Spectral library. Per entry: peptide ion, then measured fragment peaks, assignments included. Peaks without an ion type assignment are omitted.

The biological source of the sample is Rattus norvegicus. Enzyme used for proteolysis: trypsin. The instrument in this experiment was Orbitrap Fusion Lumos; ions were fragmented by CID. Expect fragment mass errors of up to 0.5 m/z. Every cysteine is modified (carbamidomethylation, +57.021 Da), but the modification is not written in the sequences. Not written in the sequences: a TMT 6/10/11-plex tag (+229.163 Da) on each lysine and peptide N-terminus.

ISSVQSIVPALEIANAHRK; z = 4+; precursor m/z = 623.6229
472.83	112	b7^2
483.83	467	y11^3
516.91	126	y12^3
522.31	112	b8^2
616.33	33	b4
724.92	999	y11^2
744.44	28	b5
774.63	250	y12^2
813.44	86	b6-H2O
831.47	73	b6
944.51	62	b7
1043.62	90	b8
1044.67	34	b8 iso1
Confidence: 99%

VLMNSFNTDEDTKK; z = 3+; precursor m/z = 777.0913
301.21	95	a1
329.22	151	b1
376.28	142	y1
417.86	998	y3^2
442.33	164	b2
475.30	120	y4^2
539.96	999	y5^2
573.36	113	b3
648.15	106	y7^2
687.41	151	b4
705.03	81	y8^2
733.45	71	y2
771.32	420	parent-H2O^3
822.06	134	y10^2
834.64	97	y3
879.15	267	y11^2
921.54	124	b6
935.64	59	y12-H2O^2
944.68	413	y12^2
977.67	193	b13^2
1000.99	466	y13^2
1035.60	72	b7
1251.62	374	b9
1252.62	222	b9 iso1
1380.69	56	b10
1495.73	264	b11
1496.72	139	b11 iso1
Confidence: 99%

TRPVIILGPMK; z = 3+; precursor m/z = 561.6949
376.23	308	y1
455.19	274	b6^2
507.35	165	y2
511.88	500	b7^2
540.50	999	b8^2
604.26	336	y3
654.57	104	b10^2
661.34	395	y4
666.41	100	b4-NH3
774.46	140	y5
909.57	126	b6
Confidence: 95%